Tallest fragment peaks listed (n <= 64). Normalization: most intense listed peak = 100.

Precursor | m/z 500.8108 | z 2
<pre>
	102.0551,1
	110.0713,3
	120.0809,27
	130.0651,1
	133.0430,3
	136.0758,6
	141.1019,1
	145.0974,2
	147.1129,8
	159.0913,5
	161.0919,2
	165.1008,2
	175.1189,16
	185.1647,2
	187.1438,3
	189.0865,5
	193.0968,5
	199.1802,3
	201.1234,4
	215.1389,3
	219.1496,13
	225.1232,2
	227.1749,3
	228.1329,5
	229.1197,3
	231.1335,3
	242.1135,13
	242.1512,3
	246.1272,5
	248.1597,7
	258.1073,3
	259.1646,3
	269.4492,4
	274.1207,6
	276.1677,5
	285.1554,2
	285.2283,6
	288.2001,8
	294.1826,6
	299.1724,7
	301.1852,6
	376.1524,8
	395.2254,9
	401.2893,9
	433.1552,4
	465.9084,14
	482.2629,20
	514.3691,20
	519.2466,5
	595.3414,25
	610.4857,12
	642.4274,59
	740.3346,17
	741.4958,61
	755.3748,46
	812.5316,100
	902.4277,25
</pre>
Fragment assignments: 161.0919 a2; 175.1189 y1; 189.0865 b2; 199.1802 internal LL-CO; 227.1749 internal LL; 228.1329 internal VQ; 242.1135 b3-H2O; 242.1512 internal QL; 288.2001 y2; 299.1724 internal AVQ; 401.2893 y3; 514.3691 y4; 642.4274 y5; 741.4958 y6; 812.5316 y7
Sequence: STAVQLLLR - 0.99
Modified residues: none
Molecular formula: C44H81N13O13
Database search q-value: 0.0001
Source protein: Uncharacterized protein (CHLRE_12g495500v5, A0A2K3D205)
Residues: 127-135
Taxon: Chlamydomonas reinhardtii
Neutral mass: 999.607 Da
Order not shown by the fragments: S1-T2
Probably co-isolated: VFC(+57.02)ISFTK [z=2] - 147.1129 y1; 248.1597 y2; 395.2254 y3; 482.2629 y4; 595.3414 y5; 755.3748 y6

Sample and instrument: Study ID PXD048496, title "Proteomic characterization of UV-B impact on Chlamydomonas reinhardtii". Species of origin: Chlamydomonas reinhardtii. Sample conditions: material: cells, membrane-enriched pellet; treatment: control (UV-B blocked); time: 16 h; medium: High Salt Medium. Proteolytic enzyme: trypsin. Spectrometer: Q Exactive HF.